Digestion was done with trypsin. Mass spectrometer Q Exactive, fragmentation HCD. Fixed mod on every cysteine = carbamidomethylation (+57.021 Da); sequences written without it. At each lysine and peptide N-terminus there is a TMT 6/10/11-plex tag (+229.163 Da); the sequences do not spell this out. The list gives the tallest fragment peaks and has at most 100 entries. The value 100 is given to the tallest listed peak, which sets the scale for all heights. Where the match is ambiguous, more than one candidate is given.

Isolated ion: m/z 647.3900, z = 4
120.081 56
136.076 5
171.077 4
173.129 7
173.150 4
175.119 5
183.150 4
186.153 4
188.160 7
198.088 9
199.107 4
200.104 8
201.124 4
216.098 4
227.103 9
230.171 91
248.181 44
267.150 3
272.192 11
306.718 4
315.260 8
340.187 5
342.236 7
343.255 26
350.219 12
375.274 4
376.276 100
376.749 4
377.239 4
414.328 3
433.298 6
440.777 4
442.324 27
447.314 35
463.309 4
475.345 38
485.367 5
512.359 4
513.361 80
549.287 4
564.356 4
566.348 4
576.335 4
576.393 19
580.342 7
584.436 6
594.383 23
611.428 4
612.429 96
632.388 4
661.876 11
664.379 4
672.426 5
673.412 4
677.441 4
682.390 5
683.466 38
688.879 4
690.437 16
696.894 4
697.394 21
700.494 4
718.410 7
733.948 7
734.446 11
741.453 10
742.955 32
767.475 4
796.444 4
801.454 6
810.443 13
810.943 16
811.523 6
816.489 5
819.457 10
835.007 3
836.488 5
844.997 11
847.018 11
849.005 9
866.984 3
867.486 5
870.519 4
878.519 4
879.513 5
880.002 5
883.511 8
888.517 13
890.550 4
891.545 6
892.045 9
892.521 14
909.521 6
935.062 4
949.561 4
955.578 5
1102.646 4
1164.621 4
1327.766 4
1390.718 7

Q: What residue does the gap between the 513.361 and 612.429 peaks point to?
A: They sit 99.068 apart, and that matches valine (V) (residue mass 99.068).

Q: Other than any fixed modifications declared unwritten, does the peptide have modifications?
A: Nope.

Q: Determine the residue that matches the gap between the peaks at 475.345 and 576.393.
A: With a residue mass of 101.048, threonine (T) matches the gap of 101.048.

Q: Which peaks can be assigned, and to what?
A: 376.28 is y(1) +K, 475.35 is y(2) +V, 576.39 is y(3) +T, 690.44 is y(4) +N, 890.55 is y(6) +SI, 742.96 is y(11) 2+, 816.49 is y(12) 2+ +F, 845.00 is y(13) 2+ +G, 888.52 is y(14) 2+ +S, 343.26 is b(1) +L, 442.32 is b(2) +V, 513.36 is b(3) +A, 612.43 is b(4) +V, 683.47 is b(5) +A, 811.52 is b(6) +Q, 955.58 is b(8) +SG, 1102.65 is b(9) +F, 849.01 is b(14) 2+, 892.52 is b(15) 2+ +S, 672.43 is y(4)-H2O, 673.41 is y(4)-NH3, 733.95 is y(11)-H2O 2+, 734.45 is y(11)-NH3 2+, 836.49 is y(13)-NH3 2+, 879.51 is y(14)-H2O 2+, 880.00 is y(14)-NH3 2+, 883.51 is b(15)-H2O 2+, 315.26 is a(1), 414.33 is a(2), 485.37 is a(3), 584.44 is a(4), 173.13 is internal-SI-CO, 198.09 is internal-QS-H2O, 200.10 is internal-AQ, 201.12 is internal-SI, 216.10 is internal-QS, 682.39 is internal-PLRVES, 120.08 is immonium F, 230.17 is tag ion

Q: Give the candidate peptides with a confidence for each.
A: LVAVAQSGFPLRVESINTVK 0.99